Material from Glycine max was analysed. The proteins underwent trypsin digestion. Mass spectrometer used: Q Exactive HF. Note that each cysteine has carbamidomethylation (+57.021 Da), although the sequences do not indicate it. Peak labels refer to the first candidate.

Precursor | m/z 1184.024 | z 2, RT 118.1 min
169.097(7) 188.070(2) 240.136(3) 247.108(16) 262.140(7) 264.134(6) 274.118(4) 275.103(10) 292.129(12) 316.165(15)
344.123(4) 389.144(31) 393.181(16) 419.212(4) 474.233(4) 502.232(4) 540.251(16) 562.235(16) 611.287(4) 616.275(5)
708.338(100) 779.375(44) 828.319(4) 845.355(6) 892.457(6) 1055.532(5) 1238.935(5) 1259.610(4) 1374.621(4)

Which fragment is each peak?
{"y6": 708.338, "y7": 779.375, "b3-17": 389.144, "int. PAFMD": 562.235, "y4": 540.251, "y3": 393.181, "int. PAF": 316.165, "b2": 292.129, "b2-17": 275.103, "int. AP": 169.097, "y2": 262.140, "a2": 264.134, "b7-17": 845.355, "y8": 892.457, "y9": 1055.532, "b5-18": 616.275, "y12": 1374.621, "y11": 1259.610, "y5": 611.287, "int. DNN": 344.123, "b4-17": 502.232, "b2-18": 274.118, "int. APA": 240.136}

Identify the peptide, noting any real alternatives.
QYNLDNNMDGFYIAPAFMDK (confident, 99%)